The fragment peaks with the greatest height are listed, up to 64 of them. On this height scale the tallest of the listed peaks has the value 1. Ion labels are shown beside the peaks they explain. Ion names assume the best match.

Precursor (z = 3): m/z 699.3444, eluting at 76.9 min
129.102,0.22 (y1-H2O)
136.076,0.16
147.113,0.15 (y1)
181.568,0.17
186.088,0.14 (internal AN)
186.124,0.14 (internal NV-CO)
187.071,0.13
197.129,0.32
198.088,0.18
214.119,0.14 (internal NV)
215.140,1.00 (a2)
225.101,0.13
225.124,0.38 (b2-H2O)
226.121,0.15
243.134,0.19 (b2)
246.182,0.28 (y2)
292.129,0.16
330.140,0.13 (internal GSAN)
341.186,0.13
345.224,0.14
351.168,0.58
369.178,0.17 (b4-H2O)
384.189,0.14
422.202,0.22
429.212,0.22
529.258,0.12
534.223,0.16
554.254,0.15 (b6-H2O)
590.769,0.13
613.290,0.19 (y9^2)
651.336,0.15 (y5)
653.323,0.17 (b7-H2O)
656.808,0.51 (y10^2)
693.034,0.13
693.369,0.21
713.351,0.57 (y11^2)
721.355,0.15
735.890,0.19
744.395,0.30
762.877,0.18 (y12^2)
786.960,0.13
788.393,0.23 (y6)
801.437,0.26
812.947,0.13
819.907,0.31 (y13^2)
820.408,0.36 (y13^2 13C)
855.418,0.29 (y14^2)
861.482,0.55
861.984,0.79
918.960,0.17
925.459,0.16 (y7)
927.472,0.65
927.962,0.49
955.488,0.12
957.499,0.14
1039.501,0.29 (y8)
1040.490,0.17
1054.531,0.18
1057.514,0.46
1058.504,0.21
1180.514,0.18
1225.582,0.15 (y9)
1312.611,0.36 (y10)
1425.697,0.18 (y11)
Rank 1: ELGSANVISWNHHEFEVK
Certainty: very strong
Molecular formula: C94H138N26O29; Theoretical neutral mass: 2095.0123 Da; Precursor error: -0.4 ppm; Matched intensity: 45%; Source protein: DnaJ homolog subfamily C member 13 (DNAJC13, O75165); Neutral mass: 2095.011 Da

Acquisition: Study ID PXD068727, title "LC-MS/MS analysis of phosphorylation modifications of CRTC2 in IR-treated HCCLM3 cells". Organism: Homo sapiens. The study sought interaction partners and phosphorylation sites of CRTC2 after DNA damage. The sample: strain: HCCLM3; material: cells; treatment: ionizing irradiation; extract: CRTC2 pull-down, tryptic digest. Proteins were digested with trypsin. Spectra from Orbitrap Eclipse, fragmentation method HCD.